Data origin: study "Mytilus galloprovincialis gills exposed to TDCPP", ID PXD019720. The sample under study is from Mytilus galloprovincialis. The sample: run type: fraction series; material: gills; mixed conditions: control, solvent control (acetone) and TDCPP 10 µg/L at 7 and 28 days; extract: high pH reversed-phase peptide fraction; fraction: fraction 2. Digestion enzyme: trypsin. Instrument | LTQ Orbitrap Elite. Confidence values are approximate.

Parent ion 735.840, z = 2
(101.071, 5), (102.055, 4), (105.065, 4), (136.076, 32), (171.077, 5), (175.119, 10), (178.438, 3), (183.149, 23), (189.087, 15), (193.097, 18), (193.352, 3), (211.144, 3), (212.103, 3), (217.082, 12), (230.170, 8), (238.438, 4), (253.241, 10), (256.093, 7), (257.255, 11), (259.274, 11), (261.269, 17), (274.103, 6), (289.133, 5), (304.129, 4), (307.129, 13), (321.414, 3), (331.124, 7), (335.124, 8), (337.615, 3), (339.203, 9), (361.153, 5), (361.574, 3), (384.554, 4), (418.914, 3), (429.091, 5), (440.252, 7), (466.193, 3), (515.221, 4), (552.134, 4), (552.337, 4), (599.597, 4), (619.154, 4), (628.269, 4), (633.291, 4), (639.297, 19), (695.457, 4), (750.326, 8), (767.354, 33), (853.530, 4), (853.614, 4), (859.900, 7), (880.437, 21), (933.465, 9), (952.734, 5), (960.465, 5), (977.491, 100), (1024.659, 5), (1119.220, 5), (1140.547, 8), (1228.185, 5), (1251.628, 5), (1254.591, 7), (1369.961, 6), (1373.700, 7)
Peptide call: SEGGYPIQTMTMR - 99%
Mods: none
Calculated mass: 1469.6643 Da
Bonds covered: 8 of 12
Order not shown by the fragments: S1-E2, T9-M12
Identified fragments:
| m/z | ion |
|---|---|
| 101.071 | Q immonium |
| 102.055 | E immonium |
| 136.076 | Y immonium |
| 175.119 | y1 |
| 183.149 | internal-PI-28 |
| 189.087 | a2 |
| 211.144 | internal-PI |
| 217.082 | b2 |
| 256.093 | b3-18 |
| 274.103 | b3 |
| 289.133 | y2-17 |
| 331.124 | b4 |
| 339.203 | internal-PIQ |
| 361.153 | internal-QTM |
| 440.252 | internal-PIQT |
| 639.297 | y5 |
| 750.326 | y6-17 |
| 767.354 | y6 |
| 880.437 | y7 |
| 960.465 | y8-17 |
| 977.491 | y8 |
| 1140.547 | y9 |
| 1254.591 | y11 |